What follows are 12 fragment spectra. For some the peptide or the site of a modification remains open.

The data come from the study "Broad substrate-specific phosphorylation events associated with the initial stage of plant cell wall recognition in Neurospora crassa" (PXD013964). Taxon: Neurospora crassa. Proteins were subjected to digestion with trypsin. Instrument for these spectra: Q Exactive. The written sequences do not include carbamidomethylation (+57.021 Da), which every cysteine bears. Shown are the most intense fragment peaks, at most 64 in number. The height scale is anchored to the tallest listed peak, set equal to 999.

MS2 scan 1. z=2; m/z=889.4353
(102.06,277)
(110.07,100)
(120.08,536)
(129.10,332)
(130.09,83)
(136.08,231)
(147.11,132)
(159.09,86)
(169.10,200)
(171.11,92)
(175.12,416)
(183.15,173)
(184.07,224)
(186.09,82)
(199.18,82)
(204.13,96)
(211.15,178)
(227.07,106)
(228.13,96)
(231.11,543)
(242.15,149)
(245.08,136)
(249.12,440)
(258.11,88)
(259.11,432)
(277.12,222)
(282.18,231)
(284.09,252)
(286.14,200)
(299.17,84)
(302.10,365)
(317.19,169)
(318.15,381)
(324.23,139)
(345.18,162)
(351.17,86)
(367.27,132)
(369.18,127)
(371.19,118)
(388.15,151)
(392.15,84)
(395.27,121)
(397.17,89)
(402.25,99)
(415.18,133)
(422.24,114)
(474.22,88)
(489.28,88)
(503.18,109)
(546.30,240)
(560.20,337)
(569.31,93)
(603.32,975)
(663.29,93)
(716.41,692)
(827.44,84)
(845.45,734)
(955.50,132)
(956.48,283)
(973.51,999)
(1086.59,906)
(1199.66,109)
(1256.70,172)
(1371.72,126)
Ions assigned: 175.12 [y1+]; 402.25 [y4+]; 489.28 [y5+]; 546.30 [y6+]; 603.32 [y7+]; 716.41 [y8+]; 845.45 [y9+]; 973.51 [y10+]; 1086.59 [y11+]; 1256.70 [y13+]; 1371.72 [y14+]; 277.12 [b2+]; 827.44 [y9-H2O+]; 955.50 [y10-H2O+]; 956.48 [y10-NH3+]; 259.11 [b2-H2O+]; 388.15 [b3-H2O+]; 503.18 [b4-H2O+]; 560.20 [b5-H2O+]; 102.06 [a1+]; 249.12 [a2+]; 171.11 [GL internal]; 227.07 [ED-H2O internal]; 228.13 [LGG internal]; 242.15 [LQ internal]; 245.08 [ED internal]; 258.11 [QE internal]; 284.09 [EDG-H2O internal]; 286.14 [DGL internal]; 302.10 [EDG internal]; 371.19 [LQE internal]; 392.15 [FED internal]; 415.18 [EDGL internal]; 120.08 [Imm-F]
Leading candidate: EFEDGLLQELGGSGAVR as its M+1 isotope, probability 99%

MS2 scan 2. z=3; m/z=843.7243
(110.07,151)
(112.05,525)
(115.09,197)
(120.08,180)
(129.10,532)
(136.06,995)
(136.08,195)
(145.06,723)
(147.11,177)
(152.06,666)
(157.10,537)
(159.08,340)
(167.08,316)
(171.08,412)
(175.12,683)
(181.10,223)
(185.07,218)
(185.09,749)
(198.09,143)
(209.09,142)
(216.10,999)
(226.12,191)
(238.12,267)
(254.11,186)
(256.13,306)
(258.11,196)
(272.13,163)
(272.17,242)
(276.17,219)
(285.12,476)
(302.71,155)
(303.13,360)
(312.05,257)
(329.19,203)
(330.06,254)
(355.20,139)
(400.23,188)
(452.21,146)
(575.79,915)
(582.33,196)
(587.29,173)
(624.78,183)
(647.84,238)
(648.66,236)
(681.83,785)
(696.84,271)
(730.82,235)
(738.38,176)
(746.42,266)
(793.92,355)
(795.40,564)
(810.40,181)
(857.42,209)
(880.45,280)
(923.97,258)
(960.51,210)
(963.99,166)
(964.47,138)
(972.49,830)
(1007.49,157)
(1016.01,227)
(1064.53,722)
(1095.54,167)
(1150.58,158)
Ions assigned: 175.12 [y1+]; 276.17 [y2+]; 587.29 [y5+]; 624.78 [y11++]; 730.82 [y13++]; 145.06 [b2+]; 216.10 [b3+]; 303.13 [b4+]; 1150.58 [y11-H3PO4+]; 575.79 [y11-H3PO4++]; 681.83 [y13-H3PO4++]; 738.38 [y14-H3PO4++]; 795.40 [y15-H3PO4++]; 880.45 [y17-H3PO4++]; 923.97 [y18-H3PO4++]; 972.49 [y19-H3PO4++]; 1016.01 [y20-H3PO4++]; 1064.53 [y21-H3PO4++]; 198.09 [b3-H2O+]; 285.12 [b4-H2O+]; 157.10 [SP-CO internal]; 159.08 [AS internal]; 167.08 [SP-H2O internal]; 185.09 [SP internal]; 238.12 [ASP-H2O internal]; 256.13 [ASP internal]; 355.20 [PSAV internal]; 582.33 [PSAVNI internal]; 110.07 [Imm-H]
Leading candidate: SGASPSPSAVNIPDSPRPGS[+79.9663]SHSTR as its M+1 isotope, probability 45% / SGASPSPSAVNIPDS[+79.9663]PRPGSSHSTR as its M+1 isotope, probability 35% / SGASPSPSAVNIPDSPRPGSS[+79.9663]HSTR as its M+1 isotope, probability 10% / SGASPSPSAVNIPDSPRPGSSHS[+79.9663]TR as its M+1 isotope, probability 10%
Too few site-determining ions to place the modification firmly.

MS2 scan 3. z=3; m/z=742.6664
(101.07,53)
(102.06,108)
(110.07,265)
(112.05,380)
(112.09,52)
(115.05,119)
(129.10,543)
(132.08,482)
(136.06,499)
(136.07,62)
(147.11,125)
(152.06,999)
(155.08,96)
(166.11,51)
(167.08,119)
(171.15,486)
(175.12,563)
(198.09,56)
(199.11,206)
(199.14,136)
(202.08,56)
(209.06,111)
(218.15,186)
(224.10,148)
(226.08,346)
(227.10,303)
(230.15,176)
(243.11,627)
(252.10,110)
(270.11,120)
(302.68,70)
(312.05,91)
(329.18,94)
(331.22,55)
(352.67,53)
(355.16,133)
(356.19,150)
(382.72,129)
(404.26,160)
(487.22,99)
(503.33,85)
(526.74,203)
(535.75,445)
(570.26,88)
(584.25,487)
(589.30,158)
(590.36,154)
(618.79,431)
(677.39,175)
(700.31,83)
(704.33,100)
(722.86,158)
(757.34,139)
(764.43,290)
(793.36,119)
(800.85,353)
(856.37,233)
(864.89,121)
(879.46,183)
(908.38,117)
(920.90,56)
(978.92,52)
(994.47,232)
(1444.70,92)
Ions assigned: 175.12 [y1+]; 404.26 [y3+]; 503.33 [y4+]; 590.36 [y5+]; 677.39 [y6+]; 764.43 [y7+]; 382.72 [y7++]; 879.46 [y8+]; 994.47 [y9+]; 243.11 [b2+]; 356.19 [b3+]; 226.08 [b2-NH3+]; 101.07 [Imm-Q]; 112.09 [Imm-R-NH3]
Leading candidate: NQLTKS[+79.9663]QAS[+79.9663]LDDSSSVTKR as its M+1 isotope, probability 45% / NQLT[+79.9663]KSQAS[+79.9663]LDDSSSVTKR as its M+1 isotope, probability 35% / NQLT[+79.9663]KS[+79.9663]QASLDDSSSVTKR as its M+1 isotope, probability 20%
Too few site-determining ions to place the modification firmly.

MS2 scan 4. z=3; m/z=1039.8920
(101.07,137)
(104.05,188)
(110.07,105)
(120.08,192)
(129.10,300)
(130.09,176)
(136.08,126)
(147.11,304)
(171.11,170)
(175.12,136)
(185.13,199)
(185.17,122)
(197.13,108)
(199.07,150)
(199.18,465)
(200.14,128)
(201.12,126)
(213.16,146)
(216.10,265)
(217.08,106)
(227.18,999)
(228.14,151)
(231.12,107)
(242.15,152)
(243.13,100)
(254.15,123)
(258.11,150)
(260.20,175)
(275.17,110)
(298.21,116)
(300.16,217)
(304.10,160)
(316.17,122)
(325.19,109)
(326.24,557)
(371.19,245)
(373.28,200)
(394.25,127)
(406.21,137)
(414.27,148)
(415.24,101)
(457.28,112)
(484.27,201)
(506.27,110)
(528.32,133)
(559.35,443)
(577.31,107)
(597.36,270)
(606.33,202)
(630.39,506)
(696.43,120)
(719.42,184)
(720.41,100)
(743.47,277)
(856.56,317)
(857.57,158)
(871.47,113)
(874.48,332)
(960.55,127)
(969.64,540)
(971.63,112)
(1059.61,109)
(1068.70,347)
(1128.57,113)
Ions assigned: 147.11 [y1+]; 260.20 [y2+]; 373.28 [y3+]; 559.35 [y5+]; 630.39 [y6+]; 743.47 [y7+]; 856.56 [y8+]; 969.64 [y9+]; 1068.70 [y10+]; 227.18 [b2+]; 326.24 [b3+]; 457.28 [b4+]; 528.32 [b5+]; 871.47 [b8+]; 1128.57 [b10+]; 129.10 [y1-H2O+]; 130.09 [y1-NH3+]; 199.18 [a2+]; 185.13 [LA internal]; 185.17 [LV-CO internal]; 199.07 [ES-H2O internal]; 200.14 [NL-CO internal]; 213.16 [LV internal]; 216.10 [SQ internal]; 217.08 [ES internal]; 228.14 [NL internal]; 231.12 [VM internal]; 242.15 [LAG internal]; 243.13 [EL internal]; 258.11 [QE internal]; 298.21 [ILA internal]; 300.16 [GEL internal]; 304.10 [MGD internal]; 371.19 [LAGE internal]; 415.24 [LVMA internal]; 101.07 [Imm-Q]; 104.05 [Imm-M]
Leading candidate: LLVMASQQQESEMGDATNLVIILAGELLK as its M+3 isotope, probability 95% / LLVMASQQQESEMGDATN[+0.9840]LVIILAGELLK as its M+2 isotope, probability 5%
A deamidated peptide is hard to tell from a heavier isotope of the unmodified one.

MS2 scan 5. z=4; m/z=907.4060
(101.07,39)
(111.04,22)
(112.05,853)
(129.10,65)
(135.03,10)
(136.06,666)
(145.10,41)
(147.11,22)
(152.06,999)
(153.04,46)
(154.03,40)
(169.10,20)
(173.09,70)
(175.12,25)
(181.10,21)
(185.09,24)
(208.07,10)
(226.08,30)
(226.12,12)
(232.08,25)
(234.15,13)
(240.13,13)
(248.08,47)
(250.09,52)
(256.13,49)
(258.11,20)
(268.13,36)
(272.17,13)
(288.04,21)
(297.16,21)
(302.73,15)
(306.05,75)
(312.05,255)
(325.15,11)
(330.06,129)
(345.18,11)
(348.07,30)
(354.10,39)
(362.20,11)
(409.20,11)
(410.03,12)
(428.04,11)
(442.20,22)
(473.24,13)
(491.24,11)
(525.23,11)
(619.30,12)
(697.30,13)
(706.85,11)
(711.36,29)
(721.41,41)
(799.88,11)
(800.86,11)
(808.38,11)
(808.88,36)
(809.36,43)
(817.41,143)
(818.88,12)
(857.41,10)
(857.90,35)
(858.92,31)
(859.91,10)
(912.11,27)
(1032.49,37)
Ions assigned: 147.11 [y1+]; 234.15 [y2+]; 362.20 [y3+]; 491.24 [y4+]; 619.30 [y5+]; 817.41 [y7+]; 409.20 [y7++]; 473.24 [y8++]; 1032.49 [y9+]; 857.41 [y15++]; 818.88 [y29++++]; 173.09 [b2+]; 354.10 [b3+]; 808.88 [b15++]; 129.10 [y1-H2O+]; 345.18 [y3-NH3+]; 256.13 [b3-H3PO4+]; 697.30 [b7-H3PO4+]; 799.88 [b15-H2O++]; 145.10 [a2+]; 101.07 [Imm-Q]
Leading candidate: TAT[+79.9663]PSEQPSASKTHLS[+79.9663]EKEPAQQSQPTQEQSK as its M+1 isotope, probability 20% / TAT[+79.9663]PSEQPSAS[+79.9663]KTHLSEKEPAQQSQPTQEQSK as its M+1 isotope, probability 20% / TAT[+79.9663]PSEQPS[+79.9663]ASKTHLSEKEPAQQSQPTQEQSK as its M+1 isotope, probability 15% / TAT[+79.9663]PSEQPSASKT[+79.9663]HLSEKEPAQQSQPTQEQSK as its M+1 isotope, probability 10%
Too few site-determining ions to place the modification firmly.

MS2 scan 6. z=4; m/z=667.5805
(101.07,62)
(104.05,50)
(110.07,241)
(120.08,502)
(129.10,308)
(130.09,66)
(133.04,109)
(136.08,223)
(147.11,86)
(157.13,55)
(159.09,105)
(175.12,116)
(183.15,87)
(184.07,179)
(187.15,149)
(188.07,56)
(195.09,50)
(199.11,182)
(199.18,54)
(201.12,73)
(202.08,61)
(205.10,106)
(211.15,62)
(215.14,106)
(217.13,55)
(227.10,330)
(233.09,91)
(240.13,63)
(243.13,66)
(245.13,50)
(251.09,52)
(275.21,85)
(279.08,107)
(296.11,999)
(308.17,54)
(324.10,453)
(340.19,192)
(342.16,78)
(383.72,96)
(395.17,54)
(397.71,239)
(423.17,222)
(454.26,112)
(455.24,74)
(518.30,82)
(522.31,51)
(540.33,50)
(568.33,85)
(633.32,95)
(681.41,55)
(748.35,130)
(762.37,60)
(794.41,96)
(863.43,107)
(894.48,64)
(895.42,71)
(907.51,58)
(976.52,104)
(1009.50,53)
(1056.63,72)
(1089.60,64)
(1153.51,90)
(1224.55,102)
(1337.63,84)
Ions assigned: 147.11 [y1+]; 275.21 [y2+]; 518.30 [y4+]; 633.32 [y5+]; 748.35 [y6+]; 895.42 [y7+]; 1153.51 [y10+]; 1224.55 [y11+]; 1337.63 [y12+]; 324.10 [b2+]; 423.17 [b3+]; 129.10 [y1-H2O+]; 130.09 [y1-NH3+]; 133.04 [a1+]; 296.11 [a2+]; 395.17 [a3+]; 184.07 [SN-H2O internal]; 195.09 [GH internal]; 199.11 [PE-CO internal]; 202.08 [SN internal]; 205.10 [FG internal]; 215.14 [EL-CO internal]; 227.10 [PE internal]; 243.13 [EL internal]; 308.17 [GHL internal]; 340.19 [PEL internal]; 342.16 [FGH internal]; 455.24 [IFGH internal]; 110.07 [Imm-H]; 120.08 [Imm-F]; 136.08 [Imm-Y]
Leading candidate: CYVPELIFGHLLAGSNFDDNEKK as its M+1 isotope, probability 99%

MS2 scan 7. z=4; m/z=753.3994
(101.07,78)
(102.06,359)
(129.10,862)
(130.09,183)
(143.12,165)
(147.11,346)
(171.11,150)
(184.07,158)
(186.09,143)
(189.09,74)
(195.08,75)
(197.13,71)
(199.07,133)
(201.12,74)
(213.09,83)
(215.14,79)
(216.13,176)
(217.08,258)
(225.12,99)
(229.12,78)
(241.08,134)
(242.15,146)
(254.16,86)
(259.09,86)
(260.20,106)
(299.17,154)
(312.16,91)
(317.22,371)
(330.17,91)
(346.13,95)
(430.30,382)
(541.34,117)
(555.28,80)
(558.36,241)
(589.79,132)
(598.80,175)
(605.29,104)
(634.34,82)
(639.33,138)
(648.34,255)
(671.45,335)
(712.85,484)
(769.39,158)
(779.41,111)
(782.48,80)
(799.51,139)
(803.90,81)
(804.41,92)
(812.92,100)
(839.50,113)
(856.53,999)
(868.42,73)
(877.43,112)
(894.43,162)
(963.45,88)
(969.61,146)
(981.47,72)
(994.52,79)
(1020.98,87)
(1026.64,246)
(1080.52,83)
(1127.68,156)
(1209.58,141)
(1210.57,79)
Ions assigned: 147.11 [y1+]; 260.20 [y2+]; 317.22 [y3+]; 430.30 [y4+]; 558.36 [y5+]; 671.45 [y6+]; 799.51 [y7+]; 856.53 [y8+]; 969.61 [y9+]; 1026.64 [y10+]; 1127.68 [y11+]; 216.13 [b2+]; 994.52 [b9+]; 555.28 [b10++]; 598.80 [b11++]; 648.34 [b12++]; 712.85 [b13++]; 769.39 [b14++]; 812.92 [b15++]; 877.43 [b16++]; 129.10 [y1-H2O+]; 130.09 [y1-NH3+]; 541.34 [y5-NH3+]; 782.48 [y7-NH3+]; 839.50 [y8-NH3+]; 589.79 [b11-H2O++]; 639.33 [b12-H2O++]; 803.90 [b15-H2O++]; 804.41 [b15-NH3++]; 868.42 [b16-H2O++]; 143.12 [GL-CO internal]; 171.11 [GL internal]; 186.09 [GQ internal]; 189.09 [SE-CO internal]; 199.07 [SE-H2O internal]; 201.12 [LS internal]; 217.08 [SE internal]; 229.12 [VE internal]; 241.08 [EE-H2O internal]; 242.15 [QL internal]; 254.16 [PR internal]; 259.09 [EE internal]; 299.17 [LGQ internal]; 312.16 [ELS-H2O internal]; 330.17 [ELS internal]; 346.13 [SEE internal]; 101.07 [Imm-Q]; 102.06 [Imm-E]
Leading candidate: SKPRPEGLEDSVELSEETGLGQLQLGLK as its M+1 isotope, probability 99%

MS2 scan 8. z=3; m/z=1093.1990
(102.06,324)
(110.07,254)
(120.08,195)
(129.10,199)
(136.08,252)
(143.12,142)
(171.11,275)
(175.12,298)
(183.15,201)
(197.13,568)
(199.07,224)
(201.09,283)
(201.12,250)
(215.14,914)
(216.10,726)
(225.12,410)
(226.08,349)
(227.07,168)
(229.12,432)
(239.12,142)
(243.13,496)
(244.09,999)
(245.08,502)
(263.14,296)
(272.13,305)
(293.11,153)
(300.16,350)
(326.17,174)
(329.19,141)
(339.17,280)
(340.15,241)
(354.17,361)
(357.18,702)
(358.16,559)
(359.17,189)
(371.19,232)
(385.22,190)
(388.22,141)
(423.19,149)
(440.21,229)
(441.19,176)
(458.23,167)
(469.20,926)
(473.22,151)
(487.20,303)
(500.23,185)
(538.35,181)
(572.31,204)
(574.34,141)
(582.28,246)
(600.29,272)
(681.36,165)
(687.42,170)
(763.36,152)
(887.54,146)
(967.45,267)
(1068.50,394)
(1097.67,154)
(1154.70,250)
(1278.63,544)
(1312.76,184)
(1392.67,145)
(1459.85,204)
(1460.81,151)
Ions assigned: 385.22 [y3+]; 763.36 [y6+]; 967.45 [y8+]; 1068.50 [y9+]; 1278.63 [y11+]; 1392.67 [y12+]; 243.13 [b2+]; 487.20 [b4+]; 600.29 [b5+]; 129.10 [y1-H2O+]; 225.12 [b2-H2O+]; 354.17 [b3-H2O+]; 469.20 [b4-H2O+]; 582.28 [b5-H2O+]; 102.06 [a1+]; 215.14 [a2+]; 272.13 [AEA internal]; 300.16 [VAE internal]; 339.17 [EIN-H2O internal]; 357.18 [EIN internal]; 359.17 [PFN internal]; 371.19 [VAEA internal]; 458.23 [EINT internal]; 110.07 [Imm-H]; 120.08 [Imm-F]
Leading candidate: ELEDLVAEAVEINTPFNNPITGFCAFTHK as its M+1 isotope, probability 60% / ELEDLVAEAVEINTPFN[+0.9840]NPITGFCAFTHK, probability 15% / ELEDLVAEAVEIN[+0.9840]TPFNNPITGFCAFTHK, probability 15%
A deamidated peptide is hard to tell from a heavier isotope of the unmodified one.

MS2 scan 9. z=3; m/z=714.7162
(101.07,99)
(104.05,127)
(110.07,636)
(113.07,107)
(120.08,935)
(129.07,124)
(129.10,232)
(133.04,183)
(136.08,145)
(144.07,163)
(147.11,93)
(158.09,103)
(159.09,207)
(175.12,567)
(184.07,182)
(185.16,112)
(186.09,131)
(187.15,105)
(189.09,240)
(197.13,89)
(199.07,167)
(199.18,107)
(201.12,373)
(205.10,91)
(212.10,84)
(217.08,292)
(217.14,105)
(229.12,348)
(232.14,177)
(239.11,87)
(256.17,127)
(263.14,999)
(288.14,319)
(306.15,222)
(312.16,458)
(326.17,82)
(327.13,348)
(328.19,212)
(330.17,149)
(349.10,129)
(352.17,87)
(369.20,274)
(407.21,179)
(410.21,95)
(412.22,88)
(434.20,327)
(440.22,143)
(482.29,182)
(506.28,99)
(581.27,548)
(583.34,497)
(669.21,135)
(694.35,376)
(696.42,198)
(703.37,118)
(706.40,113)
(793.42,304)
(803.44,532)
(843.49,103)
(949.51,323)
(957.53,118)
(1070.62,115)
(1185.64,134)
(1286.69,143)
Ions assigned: 175.12 [y1+]; 232.14 [y2+]; 369.20 [y3+]; 482.29 [y4+]; 583.34 [y5+]; 696.42 [y6+]; 843.49 [y7+]; 957.53 [y8+]; 1070.62 [y9+]; 1185.64 [y10+]; 1286.69 [y11+]; 217.08 [b2+]; 330.17 [b3+]; 158.09 [y1-NH3+]; 352.17 [y3-NH3+]; 703.37 [y12-H2O++]; 199.07 [b2-H2O+]; 312.16 [b3-H2O+]; 189.09 [a2+]; 110.07 [Imm-H]; 120.08 [Imm-F]
Leading candidate: DTILAGFHTDLNFLTIHGR as its M+1 isotope, probability 99%

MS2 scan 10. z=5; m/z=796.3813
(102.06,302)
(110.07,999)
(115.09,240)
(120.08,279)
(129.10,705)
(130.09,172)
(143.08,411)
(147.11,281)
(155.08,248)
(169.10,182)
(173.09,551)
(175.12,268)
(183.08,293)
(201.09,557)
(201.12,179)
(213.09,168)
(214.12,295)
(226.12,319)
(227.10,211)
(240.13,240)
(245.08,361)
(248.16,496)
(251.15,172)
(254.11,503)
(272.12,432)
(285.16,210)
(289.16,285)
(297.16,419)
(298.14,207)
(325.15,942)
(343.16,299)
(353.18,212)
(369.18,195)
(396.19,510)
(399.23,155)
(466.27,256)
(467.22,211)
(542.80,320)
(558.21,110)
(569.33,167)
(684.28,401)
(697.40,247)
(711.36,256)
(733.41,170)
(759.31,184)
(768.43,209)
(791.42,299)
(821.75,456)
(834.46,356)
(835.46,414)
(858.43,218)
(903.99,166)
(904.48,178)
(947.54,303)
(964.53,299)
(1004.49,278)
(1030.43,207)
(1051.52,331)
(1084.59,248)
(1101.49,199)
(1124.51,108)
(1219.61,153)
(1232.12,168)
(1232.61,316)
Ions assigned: 147.11 [y1+]; 248.16 [y2+]; 733.41 [y6+]; 834.46 [y7+]; 947.54 [y8+]; 542.80 [y9++]; 697.40 [y12++]; 835.46 [y14++]; 903.99 [y15++]; 1232.12 [y21++]; 821.75 [y21+++]; 201.09 [b2+]; 272.12 [b3+]; 343.16 [b4+]; 129.10 [y1-H2O+]; 130.09 [y1-NH3+]; 183.08 [b2-H2O+]; 254.11 [b3-H2O+]; 325.15 [b4-H2O+]; 396.19 [b5-H2O+]; 467.22 [b6-H2O+]; 102.06 [a1+]; 173.09 [a2+]; 115.09 [AA-CO internal]; 143.08 [AA internal]; 169.10 [AP internal]; 214.12 [AAA internal]; 227.10 [PE internal]; 245.08 [ED internal]; 251.15 [IH internal]; 285.16 [AAAA internal]; 298.14 [EAP internal]; 558.21 [PESED internal]; 110.07 [Imm-H]; 120.08 [Imm-F]; 1232.61 [y21++ iso1]
Leading candidate: EAAAAAAAEKGEEDEAPESEDVHFEPVIHLTEKVETK as its M+1 isotope, probability 90%

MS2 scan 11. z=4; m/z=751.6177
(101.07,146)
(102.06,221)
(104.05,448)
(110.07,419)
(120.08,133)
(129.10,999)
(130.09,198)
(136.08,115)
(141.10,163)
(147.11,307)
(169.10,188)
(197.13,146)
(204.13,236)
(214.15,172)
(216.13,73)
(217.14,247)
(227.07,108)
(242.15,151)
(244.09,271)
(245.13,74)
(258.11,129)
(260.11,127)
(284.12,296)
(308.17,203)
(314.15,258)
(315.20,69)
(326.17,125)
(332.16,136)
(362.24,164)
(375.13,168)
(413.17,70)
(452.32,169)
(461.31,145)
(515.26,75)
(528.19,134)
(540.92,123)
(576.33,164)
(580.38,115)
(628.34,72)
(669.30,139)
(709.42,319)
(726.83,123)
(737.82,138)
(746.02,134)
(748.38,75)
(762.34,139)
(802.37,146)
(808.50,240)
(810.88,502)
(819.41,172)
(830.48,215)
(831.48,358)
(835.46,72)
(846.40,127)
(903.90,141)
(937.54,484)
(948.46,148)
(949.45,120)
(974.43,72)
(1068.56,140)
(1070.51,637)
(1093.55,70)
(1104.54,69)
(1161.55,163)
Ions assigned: 147.11 [y1+]; 362.24 [y3+]; 461.31 [y4+]; 576.33 [y5+]; 835.46 [y7+]; 1093.55 [y9+]; 669.30 [y11++]; 726.83 [y12++]; 762.34 [y13++]; 810.88 [y14++]; 540.92 [y14+++]; 846.40 [y15++]; 903.90 [y16++]; 452.32 [b4+]; 580.38 [b5+]; 709.42 [b6+]; 808.50 [b7+]; 937.54 [b8+]; 1068.56 [b9+]; 129.10 [y1-H2O+]; 130.09 [y1-NH3+]; 802.37 [y14-NH3++]; 284.12 [DAP internal]; 315.20 [VSK internal]; 375.13 [MQD internal]; 413.17 [PADE internal]; 528.19 [PADED internal]; 101.07 [Imm-Q]; 102.06 [Imm-E]; 104.05 [Imm-M]
Leading candidate: KPLIQEVEMQDAPADEDEEMKDVSKK as its M+1 isotope, probability 98%

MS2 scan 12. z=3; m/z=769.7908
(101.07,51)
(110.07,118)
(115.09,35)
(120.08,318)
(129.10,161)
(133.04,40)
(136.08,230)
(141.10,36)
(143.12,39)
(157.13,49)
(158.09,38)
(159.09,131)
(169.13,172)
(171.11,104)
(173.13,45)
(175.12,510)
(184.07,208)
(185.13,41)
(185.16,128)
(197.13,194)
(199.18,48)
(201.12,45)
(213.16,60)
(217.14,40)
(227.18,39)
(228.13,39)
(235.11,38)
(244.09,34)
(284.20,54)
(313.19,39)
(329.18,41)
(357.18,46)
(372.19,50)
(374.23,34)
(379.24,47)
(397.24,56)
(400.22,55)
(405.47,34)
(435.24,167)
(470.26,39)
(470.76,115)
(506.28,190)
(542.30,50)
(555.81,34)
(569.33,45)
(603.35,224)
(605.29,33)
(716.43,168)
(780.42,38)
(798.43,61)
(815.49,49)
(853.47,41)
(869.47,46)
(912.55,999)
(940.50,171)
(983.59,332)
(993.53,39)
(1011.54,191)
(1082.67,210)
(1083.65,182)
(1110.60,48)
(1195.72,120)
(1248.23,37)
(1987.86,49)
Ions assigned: 175.12 [y1+]; 603.35 [y5+]; 716.43 [y6+]; 815.49 [y7+]; 912.55 [y8+]; 983.59 [y9+]; 1082.67 [y10+]; 1195.72 [y11+]; 171.11 [b2+]; 357.18 [b4+]; 470.26 [b5+]; 569.33 [b6+]; 798.43 [b9+]; 869.47 [b10+]; 940.50 [b11+]; 1011.54 [b12+]; 1110.60 [b13+]; 158.09 [y1-NH3+]; 780.42 [b9-H2O+]; 993.53 [b12-H2O+]; 143.12 [a2+]; 329.18 [a4+]; 169.13 [PV-CO internal]; 173.13 [IS-CO internal]; 185.16 [LV-CO internal]; 197.13 [PV internal]; 199.18 [II-CO internal]; 201.12 [IS internal]; 213.16 [LV internal]; 227.18 [II internal]; 244.09 [GAD internal]; 284.20 [AVL internal]; 313.19 [AAAV internal]; 397.24 [PVIS internal]
Leading candidate: LGADLVSAAAAAVLVAPVISIIDR as its M+2 isotope, probability 99%